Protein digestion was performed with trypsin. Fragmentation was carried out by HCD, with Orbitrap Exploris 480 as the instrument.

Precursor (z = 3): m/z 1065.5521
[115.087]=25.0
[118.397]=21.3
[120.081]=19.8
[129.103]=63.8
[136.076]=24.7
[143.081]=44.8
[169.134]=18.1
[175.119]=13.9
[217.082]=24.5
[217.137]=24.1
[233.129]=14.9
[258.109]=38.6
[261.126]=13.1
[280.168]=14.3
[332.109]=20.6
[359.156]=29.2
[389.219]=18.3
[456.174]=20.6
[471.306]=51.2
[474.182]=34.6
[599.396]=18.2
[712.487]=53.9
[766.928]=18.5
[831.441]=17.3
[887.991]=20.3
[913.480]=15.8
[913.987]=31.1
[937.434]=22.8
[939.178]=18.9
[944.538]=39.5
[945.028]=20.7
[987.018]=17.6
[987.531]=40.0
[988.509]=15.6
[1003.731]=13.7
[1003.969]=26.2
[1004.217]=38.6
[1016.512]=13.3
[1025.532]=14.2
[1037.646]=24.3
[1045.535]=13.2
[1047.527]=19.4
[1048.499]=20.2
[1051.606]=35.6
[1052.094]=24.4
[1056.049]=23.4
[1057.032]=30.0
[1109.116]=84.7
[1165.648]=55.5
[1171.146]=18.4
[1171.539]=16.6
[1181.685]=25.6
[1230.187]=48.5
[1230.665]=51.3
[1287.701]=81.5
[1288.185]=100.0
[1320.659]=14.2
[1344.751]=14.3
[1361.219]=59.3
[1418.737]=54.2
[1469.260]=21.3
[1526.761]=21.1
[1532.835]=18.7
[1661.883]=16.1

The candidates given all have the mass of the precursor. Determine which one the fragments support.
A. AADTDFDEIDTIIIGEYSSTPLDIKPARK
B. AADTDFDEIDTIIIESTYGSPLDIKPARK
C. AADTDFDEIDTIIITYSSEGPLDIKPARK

B

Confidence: 0.99
Interpreted peaks: 471.306: y4, 599.396: y5 +K, 712.487: y6 +I, 1037.646: y9 +PLD, 1181.685: y11 +GS, 1344.751: y12 +Y, 1532.835: y14 +ST, 766.928: y14^2, 1661.883: y15 +E, 831.441: y15^2, 887.991: y16^2 +I, 944.538: y17^2 +I, 1051.606: y19^2 +TI, 1109.116: y20^2 +D, 1165.648: y21^2 +I, 1230.187: y22^2 +E, 1287.701: y23^2 +D, 1361.219: y24^2 +F, 1418.737: y25^2 +D, 1469.260: y26^2 +T, 1526.761: y27^2 +D, 143.081: b2 +AA, 258.109: b3 +D, 359.156: b4 +T, 474.182: b5 +D, 129.103: y1-18, 456.174: b5-18, 115.087: a2, 217.082: int DT, 332.109: int DTD, 120.081: Imm-F, 136.076: Imm-Y